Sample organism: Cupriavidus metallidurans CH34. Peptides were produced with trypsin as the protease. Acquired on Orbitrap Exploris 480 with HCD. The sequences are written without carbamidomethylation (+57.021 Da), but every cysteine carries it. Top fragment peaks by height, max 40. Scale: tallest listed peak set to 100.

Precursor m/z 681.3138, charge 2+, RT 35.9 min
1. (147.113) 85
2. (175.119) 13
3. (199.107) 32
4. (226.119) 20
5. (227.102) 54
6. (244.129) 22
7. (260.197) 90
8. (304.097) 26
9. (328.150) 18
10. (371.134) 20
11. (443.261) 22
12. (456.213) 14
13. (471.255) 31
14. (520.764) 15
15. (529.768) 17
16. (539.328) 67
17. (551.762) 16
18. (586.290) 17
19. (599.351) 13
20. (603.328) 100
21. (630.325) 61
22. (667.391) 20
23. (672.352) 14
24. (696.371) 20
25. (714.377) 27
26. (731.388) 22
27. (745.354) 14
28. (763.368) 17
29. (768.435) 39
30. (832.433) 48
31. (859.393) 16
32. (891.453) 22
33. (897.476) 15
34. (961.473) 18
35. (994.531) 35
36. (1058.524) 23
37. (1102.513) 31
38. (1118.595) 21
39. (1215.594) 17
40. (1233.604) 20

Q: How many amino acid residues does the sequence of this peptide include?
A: The peptide has 12 residues.

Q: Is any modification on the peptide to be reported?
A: Yes. Present: oxidation on M10.

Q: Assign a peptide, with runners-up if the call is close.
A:
  MGDPETQPIM(+15.99)AR, 0.99

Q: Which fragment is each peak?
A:
175.119: y1
304.097: b3
328.150: int PET
520.764: y9-H2O++
529.768: y9++
539.328: y5-CH4SO
603.328: y5
667.391: y6-CH4SO
731.388: y6
768.435: y7-CH4SO
832.433: y7
897.476: y8-CH4SO
961.473: y8
994.531: y9-CH4SO
1058.524: y9

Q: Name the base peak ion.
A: The ion at m/z 603.328 is y5, corresponding to the last 5 residues (PIMAR), charge 1+.

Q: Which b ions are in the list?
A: b3.